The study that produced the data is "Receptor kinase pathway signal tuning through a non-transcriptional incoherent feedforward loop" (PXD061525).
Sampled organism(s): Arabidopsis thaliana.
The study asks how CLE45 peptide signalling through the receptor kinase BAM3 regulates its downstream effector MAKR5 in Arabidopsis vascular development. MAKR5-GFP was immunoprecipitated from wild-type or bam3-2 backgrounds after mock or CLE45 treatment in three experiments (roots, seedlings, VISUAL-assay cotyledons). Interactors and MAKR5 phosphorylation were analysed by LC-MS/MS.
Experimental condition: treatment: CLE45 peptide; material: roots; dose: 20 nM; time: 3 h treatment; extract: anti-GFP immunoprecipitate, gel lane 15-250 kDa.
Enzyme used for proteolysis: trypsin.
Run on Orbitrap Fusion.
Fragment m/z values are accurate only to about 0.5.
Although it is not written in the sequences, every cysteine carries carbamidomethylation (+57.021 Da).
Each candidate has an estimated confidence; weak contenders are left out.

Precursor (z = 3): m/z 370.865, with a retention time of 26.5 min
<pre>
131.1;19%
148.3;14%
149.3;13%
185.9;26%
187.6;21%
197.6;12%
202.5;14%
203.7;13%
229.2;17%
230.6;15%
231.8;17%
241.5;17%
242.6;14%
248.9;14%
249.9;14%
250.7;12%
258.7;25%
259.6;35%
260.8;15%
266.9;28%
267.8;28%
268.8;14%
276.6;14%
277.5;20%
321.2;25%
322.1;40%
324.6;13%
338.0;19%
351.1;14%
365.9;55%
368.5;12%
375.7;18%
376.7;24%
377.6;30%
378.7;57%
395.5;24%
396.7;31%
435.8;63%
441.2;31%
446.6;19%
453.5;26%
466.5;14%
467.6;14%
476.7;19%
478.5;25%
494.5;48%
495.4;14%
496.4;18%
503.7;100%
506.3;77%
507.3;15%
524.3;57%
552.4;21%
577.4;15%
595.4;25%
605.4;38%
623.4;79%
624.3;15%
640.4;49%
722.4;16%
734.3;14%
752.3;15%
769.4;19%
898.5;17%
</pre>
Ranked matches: {"KTESFEKNK": "low, 60%", "LVEEHGAVEK": "very low, 10%"}
Fragment annotation, assuming the first:
<pre>
131.1;19% = ?
148.3;14% = ?
149.3;13% = ?
185.9;26% = ?
187.6;21% = ?
197.6;12% = ?
202.5;14% = ?
203.7;13% = ?
229.2;17% = ?
230.6;15% = ?
231.8;17% = ?
241.5;17% = ?
242.6;14% = ?
248.9;14% = ?
249.9;14% = ?
250.7;12% = ?
258.7;25% = ?
259.6;35% = y4^2+
260.8;15% = ?
266.9;28% = ?
267.8;28% = ?
268.8;14% = ?
276.6;14% = ?
277.5;20% = ?
321.2;25% = ?
322.1;40% = ?
324.6;13% = ?
338.0;19% = ?
351.1;14% = ?
365.9;55% = ?
368.5;12% = ?
375.7;18% = ?
376.7;24% = y6^2+
377.6;30% = ?
378.7;57% = ?
395.5;24% = ?
396.7;31% = ?
435.8;63% = ?
441.2;31% = y7^2+
446.6;19% = ?
453.5;26% = ?
466.5;14% = ?
467.6;14% = ?
476.7;19% = ?
478.5;25% = ?
494.5;48% = ?
495.4;14% = ?
496.4;18% = ?
503.7;100% = ?
506.3;77% = ?
507.3;15% = ?
524.3;57% = ?
552.4;21% = ?
577.4;15% = ?
595.4;25% = ?
605.4;38% = ?
623.4;79% = ?
624.3;15% = ?
640.4;49% = ?
722.4;16% = b6
734.3;14% = ?
752.3;15% = y6
769.4;19% = ?
898.5;17% = ?
</pre>